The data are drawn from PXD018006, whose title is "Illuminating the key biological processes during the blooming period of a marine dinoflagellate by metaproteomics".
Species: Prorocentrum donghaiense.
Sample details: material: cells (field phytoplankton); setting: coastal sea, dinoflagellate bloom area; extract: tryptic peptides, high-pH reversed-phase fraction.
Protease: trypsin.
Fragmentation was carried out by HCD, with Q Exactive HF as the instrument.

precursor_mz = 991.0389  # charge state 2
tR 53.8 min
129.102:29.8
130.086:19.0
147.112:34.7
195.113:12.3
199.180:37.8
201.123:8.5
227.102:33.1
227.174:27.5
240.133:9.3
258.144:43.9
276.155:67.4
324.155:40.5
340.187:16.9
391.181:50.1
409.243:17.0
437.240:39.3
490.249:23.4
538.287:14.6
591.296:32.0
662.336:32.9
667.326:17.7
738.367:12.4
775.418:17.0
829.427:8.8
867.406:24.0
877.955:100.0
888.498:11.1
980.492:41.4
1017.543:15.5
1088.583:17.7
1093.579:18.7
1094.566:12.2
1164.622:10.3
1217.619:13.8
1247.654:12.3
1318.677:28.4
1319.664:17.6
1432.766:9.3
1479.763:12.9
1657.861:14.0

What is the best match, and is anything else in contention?
LLPPEITEAELLATVDEK
Probability: 99%

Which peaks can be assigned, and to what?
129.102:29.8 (y1-18)
130.086:19.0 (y1-17)
147.112:34.7 (y1)
195.113:12.3 (int(PP))
199.180:37.8 (a2)
201.123:8.5 (int(TV))
227.102:33.1 (int(PE))
227.174:27.5 (b2)
240.133:9.3 (n/a)
258.144:43.9 (y2-18)
276.155:67.4 (y2)
324.155:40.5 (int(PPE))
340.187:16.9 (int(PEI))
391.181:50.1 (y3)
409.243:17.0 (n/a)
437.240:39.3 (int(LPPE))
490.249:23.4 (y4)
538.287:14.6 (int(PPEIT))
591.296:32.0 (y5)
662.336:32.9 (y6)
667.326:17.7 (int(PPEITE))
738.367:12.4 (n/a)
775.418:17.0 (y7)
829.427:8.8 (y15^2)
867.406:24.0 (n/a)
877.955:100.0 (y16^2)
888.498:11.1 (y8)
980.492:41.4 (n/a)
1017.543:15.5 (y9)
1088.583:17.7 (y10)
1093.579:18.7 (b10)
1094.566:12.2 (n/a)
1164.622:10.3 (n/a)
1217.619:13.8 (y11)
1247.654:12.3 (n/a)
1318.677:28.4 (y12)
1319.664:17.6 (n/a)
1432.766:9.3 (n/a)
1479.763:12.9 (n/a)
1657.861:14.0 (y15)

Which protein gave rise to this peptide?
UPF3 domain-containing protein (PCOR1329_LOCUS68236, A0ABN9WNR5, Prorocentrum cordatum), residues 5 to 22.

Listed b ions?
b2 and b10.

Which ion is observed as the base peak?
m/z 877.955 corresponds to y16^2, i.e. the last 16 residues (PPEITEAELLATVDEK), charge 2+.